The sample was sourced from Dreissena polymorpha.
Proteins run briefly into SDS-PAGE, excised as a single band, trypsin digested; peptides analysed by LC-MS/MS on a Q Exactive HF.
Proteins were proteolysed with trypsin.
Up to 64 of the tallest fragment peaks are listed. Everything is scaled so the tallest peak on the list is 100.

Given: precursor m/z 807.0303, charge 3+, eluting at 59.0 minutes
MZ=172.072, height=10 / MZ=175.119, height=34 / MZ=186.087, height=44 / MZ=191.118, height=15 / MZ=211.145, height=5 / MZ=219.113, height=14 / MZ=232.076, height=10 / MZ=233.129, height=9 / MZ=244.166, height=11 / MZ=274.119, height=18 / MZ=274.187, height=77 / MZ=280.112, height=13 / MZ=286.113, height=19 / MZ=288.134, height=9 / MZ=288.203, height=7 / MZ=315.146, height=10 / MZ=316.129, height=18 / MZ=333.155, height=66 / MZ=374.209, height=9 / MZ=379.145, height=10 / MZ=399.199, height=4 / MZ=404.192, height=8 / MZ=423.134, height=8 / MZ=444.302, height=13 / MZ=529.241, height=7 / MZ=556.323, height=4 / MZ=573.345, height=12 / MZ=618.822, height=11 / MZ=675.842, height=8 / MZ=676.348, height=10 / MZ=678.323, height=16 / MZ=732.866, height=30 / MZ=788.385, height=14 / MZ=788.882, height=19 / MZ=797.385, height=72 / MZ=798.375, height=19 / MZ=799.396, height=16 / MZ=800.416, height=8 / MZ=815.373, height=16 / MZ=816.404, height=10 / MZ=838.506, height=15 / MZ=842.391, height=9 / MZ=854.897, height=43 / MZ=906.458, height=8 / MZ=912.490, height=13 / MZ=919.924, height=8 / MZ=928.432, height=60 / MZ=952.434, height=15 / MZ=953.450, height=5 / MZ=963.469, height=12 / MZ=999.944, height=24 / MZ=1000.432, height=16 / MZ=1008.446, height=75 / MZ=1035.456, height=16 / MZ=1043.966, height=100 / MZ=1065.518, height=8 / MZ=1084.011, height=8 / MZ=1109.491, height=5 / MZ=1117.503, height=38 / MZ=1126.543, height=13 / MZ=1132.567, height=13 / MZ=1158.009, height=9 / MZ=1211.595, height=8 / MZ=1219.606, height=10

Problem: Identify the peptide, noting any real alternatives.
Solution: NAFAC(+57.02)FDENNSGYINEERLR
Confidence in the match: confident

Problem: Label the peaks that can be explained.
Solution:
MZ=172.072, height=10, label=unassigned / MZ=175.119, height=34, label=y1 / MZ=186.087, height=44, label=b2 / MZ=191.118, height=15, label=internal AF-CO / MZ=211.145, height=5, label=unassigned / MZ=219.113, height=14, label=internal AF / MZ=232.076, height=10, label=internal AC(+57.02) / MZ=233.129, height=9, label=unassigned / MZ=244.166, height=11, label=unassigned / MZ=274.119, height=18, label=unassigned / MZ=274.187, height=77, label=unassigned / MZ=280.112, height=13, label=unassigned / MZ=286.113, height=19, label=unassigned / MZ=288.134, height=9, label=unassigned / MZ=288.203, height=7, label=y2 / MZ=315.146, height=10, label=b3-H2O / MZ=316.129, height=18, label=b3-NH3 / MZ=333.155, height=66, label=b3 / MZ=374.209, height=9, label=unassigned / MZ=379.145, height=10, label=internal FAC(+57.02) / MZ=399.199, height=4, label=unassigned / MZ=404.192, height=8, label=b4 / MZ=423.134, height=8, label=internal C(+57.02)FD / MZ=444.302, height=13, label=y3 / MZ=529.241, height=7, label=unassigned / MZ=556.323, height=4, label=y4-NH3 / MZ=573.345, height=12, label=y4 / MZ=618.822, height=11, label=y10++ / MZ=675.842, height=8, label=y11++ / MZ=676.348, height=10, label=y11++ M+1 / MZ=678.323, height=16, label=unassigned / MZ=732.866, height=30, label=y12++ / MZ=788.385, height=14, label=y13-H2O++ / MZ=788.882, height=19, label=y13-H2O++ M+1 / MZ=797.385, height=72, label=y13++ / MZ=798.375, height=19, label=unassigned / MZ=799.396, height=16, label=unassigned / MZ=800.416, height=8, label=unassigned / MZ=815.373, height=16, label=unassigned / MZ=816.404, height=10, label=unassigned / MZ=838.506, height=15, label=unassigned / MZ=842.391, height=9, label=unassigned / MZ=854.897, height=43, label=y14++ / MZ=906.458, height=8, label=unassigned / MZ=912.490, height=13, label=y7-NH3 / MZ=919.924, height=8, label=y15-NH3++ / MZ=928.432, height=60, label=y15++ / MZ=952.434, height=15, label=unassigned / MZ=953.450, height=5, label=unassigned / MZ=963.469, height=12, label=unassigned / MZ=999.944, height=24, label=unassigned / MZ=1000.432, height=16, label=unassigned / MZ=1008.446, height=75, label=y16++ / MZ=1035.456, height=16, label=y17-NH3++ / MZ=1043.966, height=100, label=y17++ / MZ=1065.518, height=8, label=unassigned / MZ=1084.011, height=8, label=unassigned / MZ=1109.491, height=5, label=unassigned / MZ=1117.503, height=38, label=y18++ / MZ=1126.543, height=13, label=unassigned / MZ=1132.567, height=13, label=y9-NH3 / MZ=1158.009, height=9, label=unassigned / MZ=1211.595, height=8, label=unassigned / MZ=1219.606, height=10, label=y10-NH3